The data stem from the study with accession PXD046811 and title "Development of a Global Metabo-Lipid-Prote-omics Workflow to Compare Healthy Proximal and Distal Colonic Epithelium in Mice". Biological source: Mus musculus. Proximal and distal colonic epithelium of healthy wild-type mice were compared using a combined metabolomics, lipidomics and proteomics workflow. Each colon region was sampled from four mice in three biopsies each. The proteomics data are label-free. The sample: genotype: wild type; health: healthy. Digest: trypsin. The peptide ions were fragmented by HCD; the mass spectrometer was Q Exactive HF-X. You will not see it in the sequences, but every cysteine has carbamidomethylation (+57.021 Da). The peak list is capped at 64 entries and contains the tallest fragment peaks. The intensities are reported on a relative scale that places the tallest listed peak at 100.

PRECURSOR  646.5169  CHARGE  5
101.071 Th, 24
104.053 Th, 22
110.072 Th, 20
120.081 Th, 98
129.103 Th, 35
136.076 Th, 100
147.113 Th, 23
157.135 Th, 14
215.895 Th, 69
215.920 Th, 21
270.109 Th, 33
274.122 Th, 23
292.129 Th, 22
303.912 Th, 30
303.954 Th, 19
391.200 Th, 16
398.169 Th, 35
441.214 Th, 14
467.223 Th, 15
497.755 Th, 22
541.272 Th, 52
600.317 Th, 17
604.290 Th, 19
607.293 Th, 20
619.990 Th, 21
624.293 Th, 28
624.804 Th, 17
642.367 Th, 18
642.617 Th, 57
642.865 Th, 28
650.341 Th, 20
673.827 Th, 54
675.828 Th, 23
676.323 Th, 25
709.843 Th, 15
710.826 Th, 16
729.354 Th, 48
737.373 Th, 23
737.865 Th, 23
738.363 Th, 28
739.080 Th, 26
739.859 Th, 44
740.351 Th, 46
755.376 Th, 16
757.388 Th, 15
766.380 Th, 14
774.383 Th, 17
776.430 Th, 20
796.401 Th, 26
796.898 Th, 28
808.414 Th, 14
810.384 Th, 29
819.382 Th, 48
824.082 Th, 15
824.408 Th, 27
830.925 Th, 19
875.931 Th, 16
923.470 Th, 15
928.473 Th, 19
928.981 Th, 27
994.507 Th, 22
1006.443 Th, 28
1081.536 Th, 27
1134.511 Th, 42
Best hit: GHRDVQSTLSPGDQLYQVIQSWEHYRE
Chance of being right: 0.99
Mods: none; Matched intensity: 50%; Bonds covered: 13 of 26; Taxon: Mus musculus
Peak assignments:
| m/z | ion |
|---|---|
| 101.07 | immonium Q |
| 110.07 | immonium H |
| 136.08 | immonium Y |
| 270.11 | int. PGD |
| 292.13 | int. YQ |
| 391.20 | int. YQV |
| 398.17 | int. PGDQ |
| 441.21 | b8 2+ |
| 467.22 | y3 |
| 497.76 | b9 2+ |
| 541.27 | b10 2+ |
| 604.29 | y4 |
| 624.29 | y9 2+ |
| 673.83 | y10 2+ |
| 675.83 | b13 2+ |
| 676.32 | b6-NH3 |
| 729.35 | y11-NH3 2+ |
| 737.87 | y11 2+ |
| 738.36 | y11 2+ isotope |
| 739.86 | b14 2+ |
| 796.40 | b15 2+ |
| 796.90 | b15 2+ isotope |
| 810.38 | y12-H2O 2+ |
| 819.38 | y12 2+ |
| 875.93 | y13 2+ |
| 994.51 | b9 |
| 1006.44 | y7 |
| 1081.54 | b10 |
| 1134.51 | y8 |